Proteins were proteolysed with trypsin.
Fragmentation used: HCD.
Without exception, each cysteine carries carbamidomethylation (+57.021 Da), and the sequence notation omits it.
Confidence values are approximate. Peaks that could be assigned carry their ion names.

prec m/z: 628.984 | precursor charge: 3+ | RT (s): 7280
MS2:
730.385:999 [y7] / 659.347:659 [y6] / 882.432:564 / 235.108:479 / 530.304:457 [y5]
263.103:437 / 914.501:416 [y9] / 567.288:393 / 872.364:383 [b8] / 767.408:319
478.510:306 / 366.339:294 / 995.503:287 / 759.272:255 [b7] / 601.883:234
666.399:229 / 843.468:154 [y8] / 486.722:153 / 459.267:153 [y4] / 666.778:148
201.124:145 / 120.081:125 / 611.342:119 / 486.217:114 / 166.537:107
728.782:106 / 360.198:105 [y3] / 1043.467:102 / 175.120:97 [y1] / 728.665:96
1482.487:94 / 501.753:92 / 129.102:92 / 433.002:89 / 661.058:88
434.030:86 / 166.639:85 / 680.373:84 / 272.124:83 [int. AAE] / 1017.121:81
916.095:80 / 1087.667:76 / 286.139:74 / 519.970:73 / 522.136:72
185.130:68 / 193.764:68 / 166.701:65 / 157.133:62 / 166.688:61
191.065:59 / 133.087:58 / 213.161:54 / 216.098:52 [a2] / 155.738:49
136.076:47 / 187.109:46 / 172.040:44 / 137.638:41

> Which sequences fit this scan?
NEEDAAELVALAQ[Deamidated]AVNAR 99%

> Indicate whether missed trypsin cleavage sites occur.
No site was missed.

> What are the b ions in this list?
b7 and b8.

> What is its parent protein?
Ubiquitin-like modifier-activating enzyme 1 (UBA1, P22314), residues 351 to 368.